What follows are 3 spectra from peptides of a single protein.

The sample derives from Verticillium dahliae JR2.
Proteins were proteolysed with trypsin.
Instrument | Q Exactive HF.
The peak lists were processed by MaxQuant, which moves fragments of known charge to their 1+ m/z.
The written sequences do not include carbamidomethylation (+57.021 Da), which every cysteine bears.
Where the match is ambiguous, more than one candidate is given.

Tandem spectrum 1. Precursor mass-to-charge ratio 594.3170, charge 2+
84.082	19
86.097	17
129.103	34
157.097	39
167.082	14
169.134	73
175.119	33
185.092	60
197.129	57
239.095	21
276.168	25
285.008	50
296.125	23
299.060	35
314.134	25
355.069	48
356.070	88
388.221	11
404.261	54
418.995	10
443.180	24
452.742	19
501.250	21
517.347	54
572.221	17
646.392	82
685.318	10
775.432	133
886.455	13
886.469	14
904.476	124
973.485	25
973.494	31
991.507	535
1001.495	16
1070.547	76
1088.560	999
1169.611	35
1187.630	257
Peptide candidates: {"VPSEEEIKTR": "firm, 99%"}
Marked peaks:
175.119: y1
276.168: y2
404.261: y3
517.347: y4
646.392: y5
775.432: y6
388.221: y6^2
904.476: y7
452.742: y7^2
991.507: y8
1088.560: y9
197.129: b2
886.469: y7-H2O
973.494: y8-H2O
1070.547: y9-H2O
169.134: a2
1187.630: precursor
157.097: int(PS-CO)
167.082: int(PS-H2O)
185.092: int(PS)
296.125: int(PSE-H2O)
314.134: int(PSE)
443.180: int(PSEE)
572.221: int(PSEEE)
84.082: imm. K-NH3
86.097: imm. L/I

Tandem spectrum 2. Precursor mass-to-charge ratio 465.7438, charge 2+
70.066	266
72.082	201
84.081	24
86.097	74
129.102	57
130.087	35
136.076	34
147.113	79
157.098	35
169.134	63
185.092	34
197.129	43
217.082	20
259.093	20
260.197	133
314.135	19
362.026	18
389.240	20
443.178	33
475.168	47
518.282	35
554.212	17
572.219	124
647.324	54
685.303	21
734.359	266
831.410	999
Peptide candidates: {"VPSEEEIK": "firm, 99%"}
Marked peaks:
147.113: y1
260.197: y2
389.240: y3
518.282: y4
647.324: y5
734.359: y6
831.410: y7
197.129: b2
129.102: y1-H2O
130.087: y1-NH3
169.134: a2
157.098: int(PS-CO)
185.092: int(PS)
217.082: int(SE)
259.093: int(EE)
314.135: int(PSE)
443.178: int(PSEE)
475.168: int(SEEE)
572.219: int(PSEEE)
685.303: int(PSEEEI)
70.066: imm. P
72.082: imm. V
84.081: imm. K-NH3
86.097: imm. L/I

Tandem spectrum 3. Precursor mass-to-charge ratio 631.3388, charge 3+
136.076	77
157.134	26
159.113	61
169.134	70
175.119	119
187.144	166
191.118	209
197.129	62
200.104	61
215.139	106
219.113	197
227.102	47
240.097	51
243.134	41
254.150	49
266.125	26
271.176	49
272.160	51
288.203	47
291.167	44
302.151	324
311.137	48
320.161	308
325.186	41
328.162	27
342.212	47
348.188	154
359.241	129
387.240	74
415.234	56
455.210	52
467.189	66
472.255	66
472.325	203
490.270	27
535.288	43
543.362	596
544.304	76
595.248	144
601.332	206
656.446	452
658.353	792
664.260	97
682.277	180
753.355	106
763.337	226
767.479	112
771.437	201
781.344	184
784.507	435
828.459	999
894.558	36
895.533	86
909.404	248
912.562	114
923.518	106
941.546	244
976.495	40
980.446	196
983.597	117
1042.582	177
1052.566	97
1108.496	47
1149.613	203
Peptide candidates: {"DDVHQSVQAQQLALALR": "firm, 99%"}
Marked peaks:
175.119: y1
288.203: y2
359.241: y3
472.325: y4
543.362: y5
656.446: y6
784.507: y7
912.562: y8
983.597: y9
467.189: b4
595.248: b5
682.277: b6
781.344: b7
909.404: b8
455.210: b8^2
980.446: b9
1108.496: b10
271.176: y2-NH3
342.212: y3-NH3
767.479: y7-NH3
895.533: y8-NH3
664.260: b6-H2O
763.337: b7-H2O
753.355: a7
200.104: int(QA)
266.125: int(HQ)
328.162: int(QAQ)

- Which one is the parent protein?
  5-methyltetrahydropteroyltriglutamate--homocysteine S-methyltransferase (BJF96_g7492, A0A2J8FR33).

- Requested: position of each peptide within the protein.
  DDVHQSVQAQQLALALR (576-592), VPSEEEIK (709-716), VPSEEEIKTR (709-718).

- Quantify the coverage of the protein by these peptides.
  4% coverage, from 27 of 770 residues.